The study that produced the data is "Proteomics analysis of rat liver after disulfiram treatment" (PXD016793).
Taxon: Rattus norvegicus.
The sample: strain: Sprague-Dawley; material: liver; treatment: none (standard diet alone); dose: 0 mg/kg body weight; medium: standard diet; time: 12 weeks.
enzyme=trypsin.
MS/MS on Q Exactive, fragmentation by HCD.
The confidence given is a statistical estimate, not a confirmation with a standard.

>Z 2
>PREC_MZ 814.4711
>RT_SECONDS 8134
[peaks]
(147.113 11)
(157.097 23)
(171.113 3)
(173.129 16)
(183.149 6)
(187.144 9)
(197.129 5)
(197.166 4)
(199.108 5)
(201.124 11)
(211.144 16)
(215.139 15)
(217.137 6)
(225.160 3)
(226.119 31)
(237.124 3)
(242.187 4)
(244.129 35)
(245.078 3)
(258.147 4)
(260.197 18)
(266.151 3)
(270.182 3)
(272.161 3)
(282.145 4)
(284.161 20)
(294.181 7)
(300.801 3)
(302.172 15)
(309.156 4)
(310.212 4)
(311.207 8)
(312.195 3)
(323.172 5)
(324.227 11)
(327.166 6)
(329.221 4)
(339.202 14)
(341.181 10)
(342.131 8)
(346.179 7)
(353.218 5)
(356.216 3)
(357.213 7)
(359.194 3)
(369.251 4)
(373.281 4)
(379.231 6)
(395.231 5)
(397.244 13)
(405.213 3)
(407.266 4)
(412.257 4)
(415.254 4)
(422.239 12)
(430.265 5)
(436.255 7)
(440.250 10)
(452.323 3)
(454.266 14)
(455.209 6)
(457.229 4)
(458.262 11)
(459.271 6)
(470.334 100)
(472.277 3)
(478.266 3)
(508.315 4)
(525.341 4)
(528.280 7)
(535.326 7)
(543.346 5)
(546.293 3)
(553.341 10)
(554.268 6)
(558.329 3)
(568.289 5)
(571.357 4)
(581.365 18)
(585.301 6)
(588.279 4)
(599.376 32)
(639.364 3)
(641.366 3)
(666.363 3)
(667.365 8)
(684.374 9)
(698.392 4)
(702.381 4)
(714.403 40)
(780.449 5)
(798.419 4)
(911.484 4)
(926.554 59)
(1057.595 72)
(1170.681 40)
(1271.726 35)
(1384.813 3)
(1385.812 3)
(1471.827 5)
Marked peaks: 147.113: y1, 157.097: b2, 173.129: int. SL-CO, 183.149: int. PL-CO, 187.144: int. LT-CO, 197.129: int. LT-H2O, 201.124: int. SL, 211.144: int. PL, 215.139: int. LT, 226.119: b3-H2O, 242.187: y2-H2O, 244.129: b3, 245.078: int. DE, 260.197: y2, 284.161: int. SLT-H2O, 302.172: int. SLT, 324.227: int. PLL, 329.221: a4, 339.202: b4-H2O, 342.131: int. DEP, 346.179: int. TLM, 357.213: b4, 373.281: y3, 415.254: int. SLTL, 430.265: a5, 440.250: b5-H2O, 452.323: y4-H2O, 457.229: int. LVDE, 458.262: b5, 470.334: y4, 581.365: y5-H2O, 599.376: y5, 684.374: b7-H2O, 702.381: b7, 714.403: y6, 926.554: y8, 1057.595: y9, 1170.681: y10, 1271.726: y11, 1384.813: y12, 1385.812: y12 isotope
Possible sequences: {"GVSLTLMLVDEPLLK": 0.99}
Mods: none; Molecular formula: C74H130N16O22S; Theoretical neutral mass: 1626.9266 Da; Explained intensity: 71%; Cleavages seen: 12 of 14; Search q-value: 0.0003; Protein match: Triokinase/FMN cyclase (Tkfc, Q4KLZ6); Species: Rattus norvegicus